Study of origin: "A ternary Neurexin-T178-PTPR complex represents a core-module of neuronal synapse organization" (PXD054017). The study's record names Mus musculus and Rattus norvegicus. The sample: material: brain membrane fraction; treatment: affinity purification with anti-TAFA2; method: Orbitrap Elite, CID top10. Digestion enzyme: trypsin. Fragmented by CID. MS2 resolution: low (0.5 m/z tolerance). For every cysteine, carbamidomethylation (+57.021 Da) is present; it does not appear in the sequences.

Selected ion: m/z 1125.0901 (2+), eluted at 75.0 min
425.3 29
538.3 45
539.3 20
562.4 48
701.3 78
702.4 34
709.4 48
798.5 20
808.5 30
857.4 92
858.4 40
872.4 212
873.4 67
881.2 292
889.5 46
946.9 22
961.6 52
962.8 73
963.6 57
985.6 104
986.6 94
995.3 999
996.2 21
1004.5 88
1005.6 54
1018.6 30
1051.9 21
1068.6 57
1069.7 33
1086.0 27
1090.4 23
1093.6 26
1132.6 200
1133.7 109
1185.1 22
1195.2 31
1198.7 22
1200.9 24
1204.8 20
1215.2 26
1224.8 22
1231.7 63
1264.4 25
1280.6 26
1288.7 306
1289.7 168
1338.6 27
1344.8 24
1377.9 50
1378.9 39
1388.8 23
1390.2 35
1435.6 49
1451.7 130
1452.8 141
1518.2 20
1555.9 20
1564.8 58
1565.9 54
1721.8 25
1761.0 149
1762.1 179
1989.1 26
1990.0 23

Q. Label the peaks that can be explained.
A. y18++ (995.3); y12 (1288.7); y16++ (881.2); y8 (872.4); y10 (1132.6); y16 isotope (1762.1); y12 isotope (1289.7); y16 (1761.0); y13 isotope (1452.8); y13 (1451.7); y10 isotope (1133.7); y9 (985.6); y8 isotope (873.4); y11 (1231.7); y14 (1564.8); y14 isotope (1565.9); b8 (961.6); b12 (1377.9); y6 (562.4); y7 (709.4); b12 isotope (1378.9); b9 (1018.6); y18 (1989.1); b7 (798.5)

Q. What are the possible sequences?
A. FIPMPVLYGVFLYM(+15.99)GASSLK
Confidence in the match: very strong, 99%